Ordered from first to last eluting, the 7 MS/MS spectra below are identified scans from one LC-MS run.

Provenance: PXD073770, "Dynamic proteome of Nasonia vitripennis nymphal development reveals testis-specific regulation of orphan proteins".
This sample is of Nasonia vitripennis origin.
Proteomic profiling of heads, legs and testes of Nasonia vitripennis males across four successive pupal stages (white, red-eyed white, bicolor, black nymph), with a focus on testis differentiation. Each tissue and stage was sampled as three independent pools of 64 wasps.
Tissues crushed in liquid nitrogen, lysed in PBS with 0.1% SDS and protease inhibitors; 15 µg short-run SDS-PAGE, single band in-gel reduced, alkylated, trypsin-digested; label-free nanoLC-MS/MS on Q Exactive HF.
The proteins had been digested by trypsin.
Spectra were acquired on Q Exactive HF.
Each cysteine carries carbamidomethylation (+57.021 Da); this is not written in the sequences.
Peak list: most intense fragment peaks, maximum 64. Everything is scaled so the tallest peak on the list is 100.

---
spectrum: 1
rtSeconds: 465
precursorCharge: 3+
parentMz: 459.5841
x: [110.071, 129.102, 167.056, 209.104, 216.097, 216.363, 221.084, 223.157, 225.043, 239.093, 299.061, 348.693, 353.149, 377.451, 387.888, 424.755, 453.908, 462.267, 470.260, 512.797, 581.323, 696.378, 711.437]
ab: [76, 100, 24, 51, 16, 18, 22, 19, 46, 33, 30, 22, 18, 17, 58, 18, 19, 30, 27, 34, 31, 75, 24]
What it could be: {"NTHISKPHSTVR": "fairly confident"}
Formula: C58H97N21O18
Explained intensity: 45%
Measured neutral mass: 1375.730 Da
Fragment assignments: 110.071 [Imm-H] | 696.378 [y6] | 387.888 [y10³⁺] | 512.797 [y9²⁺] | 581.323 [y10²⁺] | 462.267 [y4] | 348.693 [y6²⁺] | 453.908 [precursor-NH3³⁺] | 216.097 [b2]

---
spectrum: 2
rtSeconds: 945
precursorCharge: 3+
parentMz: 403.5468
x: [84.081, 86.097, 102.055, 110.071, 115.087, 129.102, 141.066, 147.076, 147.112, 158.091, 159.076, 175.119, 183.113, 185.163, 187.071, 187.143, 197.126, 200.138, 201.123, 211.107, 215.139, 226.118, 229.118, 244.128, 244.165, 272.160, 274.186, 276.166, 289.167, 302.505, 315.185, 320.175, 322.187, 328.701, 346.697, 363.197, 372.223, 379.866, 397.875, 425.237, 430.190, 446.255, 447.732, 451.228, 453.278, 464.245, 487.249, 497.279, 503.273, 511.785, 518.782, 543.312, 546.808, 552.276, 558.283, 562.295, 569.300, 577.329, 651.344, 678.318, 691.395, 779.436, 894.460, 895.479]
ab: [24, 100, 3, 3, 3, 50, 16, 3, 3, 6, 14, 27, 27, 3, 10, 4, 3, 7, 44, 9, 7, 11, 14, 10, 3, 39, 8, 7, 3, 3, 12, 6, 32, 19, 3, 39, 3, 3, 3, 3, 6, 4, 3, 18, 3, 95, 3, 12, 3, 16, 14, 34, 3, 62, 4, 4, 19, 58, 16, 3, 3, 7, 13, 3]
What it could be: {"ADKDKVTEFR": "confident"}
Formula: C52H85N15O18
Explained intensity: 32%
Species: Nasonia vitripennis
Measured neutral mass: 1207.619 Da
Fragment assignments: 552.276 [y4] | 322.187 [y2] | 175.119 [y1] | 84.081 [Imm-K-NH3] | 569.300 [y9²⁺] | 451.228 [y3] | 511.785 [y8²⁺] | 651.344 [y5] | 159.076 [a2] | 894.460 [y7] | 226.118 [y3²⁺] | 187.071 [b2] | 779.436 [y6] | 320.175 [b6-H2O²⁺] | 158.091 [y1-NH3] | 430.190 [b4] | 558.283 [b5] | 379.866 [y9³⁺] | 372.223 [internal KDK] | 397.875 [precursor-NH3³⁺] | 487.249 [internal DKDK] | 503.273 [y8-NH3²⁺] | 447.732 [y7²⁺] | 102.055 [Imm-E]

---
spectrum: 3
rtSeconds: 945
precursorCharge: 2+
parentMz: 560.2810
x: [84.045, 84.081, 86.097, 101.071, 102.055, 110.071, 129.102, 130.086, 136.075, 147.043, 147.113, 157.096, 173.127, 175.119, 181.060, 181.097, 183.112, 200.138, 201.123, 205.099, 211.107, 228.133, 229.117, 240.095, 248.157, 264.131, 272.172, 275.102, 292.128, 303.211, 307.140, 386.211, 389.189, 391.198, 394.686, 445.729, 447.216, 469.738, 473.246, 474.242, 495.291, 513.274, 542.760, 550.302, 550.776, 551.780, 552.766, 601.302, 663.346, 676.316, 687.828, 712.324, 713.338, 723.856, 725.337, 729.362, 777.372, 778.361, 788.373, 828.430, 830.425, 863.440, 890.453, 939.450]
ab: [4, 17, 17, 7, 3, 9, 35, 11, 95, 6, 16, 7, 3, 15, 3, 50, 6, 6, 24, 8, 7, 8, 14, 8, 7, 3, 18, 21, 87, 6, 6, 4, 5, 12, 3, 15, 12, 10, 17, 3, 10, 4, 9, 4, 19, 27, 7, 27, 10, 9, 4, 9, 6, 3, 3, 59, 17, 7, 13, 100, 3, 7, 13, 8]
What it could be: {"YQVQQSNPR": "confident"}
Formula: C47H74N16O16
Explained intensity: 50%
Measured neutral mass: 1118.547 Da
Fragment assignments: 828.430 [y7] | 136.075 [Imm-Y] | 292.128 [b2] | 729.362 [y6] | 601.302 [y5] | 275.102 [b2-NH3] | 272.172 [y2] | 473.246 [y4] | 175.119 [y1] | 391.198 [b3] | 469.738 [y8-H2O²⁺] | 228.133 [internal QV] | 101.071 [Imm-Q] | 200.138 [internal QV-CO] | 84.045 [Imm-Q-NH3] | 386.211 [y3] | 264.131 [a2]

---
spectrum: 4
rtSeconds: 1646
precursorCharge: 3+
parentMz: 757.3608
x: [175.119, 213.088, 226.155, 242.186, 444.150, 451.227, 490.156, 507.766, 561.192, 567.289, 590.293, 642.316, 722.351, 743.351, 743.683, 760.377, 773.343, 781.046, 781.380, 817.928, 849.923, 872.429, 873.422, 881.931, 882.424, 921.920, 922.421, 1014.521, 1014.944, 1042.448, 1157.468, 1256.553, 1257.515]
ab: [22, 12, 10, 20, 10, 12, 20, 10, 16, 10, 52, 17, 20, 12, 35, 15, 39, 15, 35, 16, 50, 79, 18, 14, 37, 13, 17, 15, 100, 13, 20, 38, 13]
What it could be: {"IKADSVREDPGDDPNAPSMGAK": "fairly confident"}
Formula: C93H152N28O36S
Explained intensity: 45%
Species: Nasonia vitripennis
Measured neutral mass: 2269.061 Da
Fragment assignments: 1014.944 [y20²⁺] | 872.429 [y9] | 590.293 [y6] | 1256.553 [y13] | 242.186 [b2] | 922.421 [y18²⁺+i] | 642.316 [b12²⁺] | 1014.521 [b9] | 921.920 [y18²⁺] | 213.088 [internal DP] | 507.766 [b9²⁺]

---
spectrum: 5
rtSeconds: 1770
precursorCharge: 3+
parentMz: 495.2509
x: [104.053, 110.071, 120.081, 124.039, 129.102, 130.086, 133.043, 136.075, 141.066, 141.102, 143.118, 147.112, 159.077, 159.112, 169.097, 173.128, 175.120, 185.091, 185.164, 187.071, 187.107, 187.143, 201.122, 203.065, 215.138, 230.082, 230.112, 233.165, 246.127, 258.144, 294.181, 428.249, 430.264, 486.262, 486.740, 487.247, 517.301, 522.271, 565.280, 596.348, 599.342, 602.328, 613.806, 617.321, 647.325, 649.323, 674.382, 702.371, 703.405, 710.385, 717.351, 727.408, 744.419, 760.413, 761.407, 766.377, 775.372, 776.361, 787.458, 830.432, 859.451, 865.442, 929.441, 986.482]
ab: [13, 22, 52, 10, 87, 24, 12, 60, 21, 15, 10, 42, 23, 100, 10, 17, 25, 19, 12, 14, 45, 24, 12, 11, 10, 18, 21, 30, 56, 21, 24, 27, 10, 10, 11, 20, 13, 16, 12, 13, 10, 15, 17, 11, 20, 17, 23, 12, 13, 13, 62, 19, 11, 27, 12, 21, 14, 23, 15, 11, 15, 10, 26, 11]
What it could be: {"SVAPSIYGATDM(ox)KK": "fairly confident"}
Formula: C64H106N16O22S
Explained intensity: 39%
Species: Nasonia vitripennis
Measured neutral mass: 1482.731 Da
Fragment assignments: 159.112 [a2] | 129.102 [y1-H2O] | 136.075 [Imm-Y] | 187.107 [b2] | 147.112 [y1] | 929.441 [y8] | 130.086 [y1-NH3] | 258.144 [b3] | 230.112 [internal GAT] | 766.377 [y7] | 649.323 [y12²⁺] | 613.806 [y11²⁺] | 104.053 [Imm-M] | 565.280 [y10²⁺] | 702.371 [y7-CH4SO] | 617.321 [y12-CH4SO²⁺] | 169.097 [b2-H2O] | 865.442 [y8-CH4SO]

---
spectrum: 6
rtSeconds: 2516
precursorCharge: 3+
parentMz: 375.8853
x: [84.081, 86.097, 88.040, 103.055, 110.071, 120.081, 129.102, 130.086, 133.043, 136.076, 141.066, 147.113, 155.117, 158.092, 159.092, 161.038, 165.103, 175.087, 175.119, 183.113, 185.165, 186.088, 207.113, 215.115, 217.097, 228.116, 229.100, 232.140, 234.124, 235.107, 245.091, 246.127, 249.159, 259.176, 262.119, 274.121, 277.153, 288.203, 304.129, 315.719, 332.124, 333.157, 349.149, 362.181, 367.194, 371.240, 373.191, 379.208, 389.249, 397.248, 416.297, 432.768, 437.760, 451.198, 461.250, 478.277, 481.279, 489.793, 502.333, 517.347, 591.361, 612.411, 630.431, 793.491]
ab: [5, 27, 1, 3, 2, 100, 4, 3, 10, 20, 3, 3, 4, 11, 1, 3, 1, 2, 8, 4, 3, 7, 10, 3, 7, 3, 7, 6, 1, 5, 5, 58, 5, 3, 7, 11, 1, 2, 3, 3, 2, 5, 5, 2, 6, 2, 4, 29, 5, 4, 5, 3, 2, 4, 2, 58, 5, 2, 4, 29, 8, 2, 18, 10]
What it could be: {"FNAYITLRK": "confident"}
Formula: C53H84N14O13
Explained intensity: 54%
Species: Nasonia vitripennis
Measured neutral mass: 1124.634 Da
Fragment assignments: 120.081 [Imm-F] | 517.347 [y4] | 86.097 [Imm-L/I] | 136.076 [Imm-Y] | 630.431 [y5] | 158.092 [internal NA-CO] | 207.113 [internal AY-CO] | 793.491 [y6] | 186.088 [internal NA] | 262.119 [b2] | 416.297 [y3] | 249.159 [internal YI-CO] | 333.157 [b3] | 349.149 [internal NAY] | 84.081 [Imm-K-NH3] | 235.107 [internal AY] | 481.279 [y8-NH3²⁺] | 245.091 [b2-NH3] | 129.102 [y1-H2O] | 397.248 [y6²⁺] | 432.768 [y7²⁺] | 147.113 [y1] | 130.086 [y1-NH3] | 259.176 [y4²⁺] | 315.719 [y5²⁺] | 489.793 [y8²⁺] | 371.240 [internal TLR] | 612.411 [y5-H2O] | 277.153 [internal YI] | 234.124 [a2]

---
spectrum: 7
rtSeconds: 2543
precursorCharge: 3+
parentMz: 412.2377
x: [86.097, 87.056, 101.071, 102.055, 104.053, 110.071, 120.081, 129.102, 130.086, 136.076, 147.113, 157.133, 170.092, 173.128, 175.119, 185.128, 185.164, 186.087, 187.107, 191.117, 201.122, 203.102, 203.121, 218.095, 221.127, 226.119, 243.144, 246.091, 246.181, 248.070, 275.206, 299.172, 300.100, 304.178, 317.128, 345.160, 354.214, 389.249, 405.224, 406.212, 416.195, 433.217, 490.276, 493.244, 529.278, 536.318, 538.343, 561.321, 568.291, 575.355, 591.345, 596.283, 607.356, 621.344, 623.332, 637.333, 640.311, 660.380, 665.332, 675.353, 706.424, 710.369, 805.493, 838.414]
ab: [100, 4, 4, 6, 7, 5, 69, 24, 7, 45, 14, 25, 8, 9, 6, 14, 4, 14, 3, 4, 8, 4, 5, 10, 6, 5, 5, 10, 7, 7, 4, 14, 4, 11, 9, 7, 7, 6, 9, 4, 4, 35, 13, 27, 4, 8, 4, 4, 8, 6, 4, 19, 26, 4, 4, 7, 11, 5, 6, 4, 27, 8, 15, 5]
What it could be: {"LANMVVAFNKK": "confident"}
Formula: C56H95N15O14S
Explained intensity: 57%
Measured neutral mass: 1233.691 Da
Fragment assignments: 86.097 [Imm-L/I] | 120.081 [Imm-F] | 706.424 [y6] | 607.356 [y5] | 157.133 [a2] | 129.102 [y1-H2O] | 805.493 [y7] | 185.128 [b2] | 186.087 [internal AN] | 299.172 [b3] | 147.113 [y1] | 304.178 [y5²⁺] | 246.091 [internal NM] | 218.095 [internal NM-CO] | 317.128 [internal ANM] | 536.318 [y4] | 130.086 [y1-NH3] | 345.160 [internal NMV] | 104.053 [Imm-M] | 389.249 [y3] | 243.144 [internal NK] | 87.056 [Imm-N] | 275.206 [y2] | 416.195 [internal ANMV] | 529.278 [b5]
Further peaks fit a co-eluting peptide: RFEYFSCVK/3 at m/z 412.53, with 246.181 [y2] | 406.212 [y3] | 433.217 [b3] | 493.244 [y4] | 596.283 [b4] | 640.311 [y5]